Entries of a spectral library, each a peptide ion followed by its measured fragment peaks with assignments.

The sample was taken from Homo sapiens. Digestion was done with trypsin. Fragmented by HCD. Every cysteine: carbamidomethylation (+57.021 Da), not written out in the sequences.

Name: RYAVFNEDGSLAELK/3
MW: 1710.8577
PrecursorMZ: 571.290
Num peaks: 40
110.072 6
120.081 86 immonium F
129.103 20 y1-H2O
130.086 8 y1-NH3
136.076 13 immonium Y
147.113 17 y1
175.119 6
201.124 6 SL internal
216.098 5 NE-CO internal
223.108 32
226.082 8 NE-H2O internal
227.066 6
227.114 8
244.093 19 NE internal
251.103 11
260.197 25 y2
262.119 12 FN internal
314.171 8 LAE internal
357.176 5
371.229 9 y3-H2O
374.135 9
380.146 6
387.143 8
389.240 9 y3
391.207 21 b3
459.184 6
460.277 30 y4
462.283 34 a4
490.278 100 b4
527.245 7
555.240 8
573.364 20 y5
609.352 18 a5
637.346 41 b5
660.393 8 y6
717.414 40 y7
751.392 34 b6
832.441 28 y8
961.479 10 y9
1122.503 6
Posterior probability: 0.90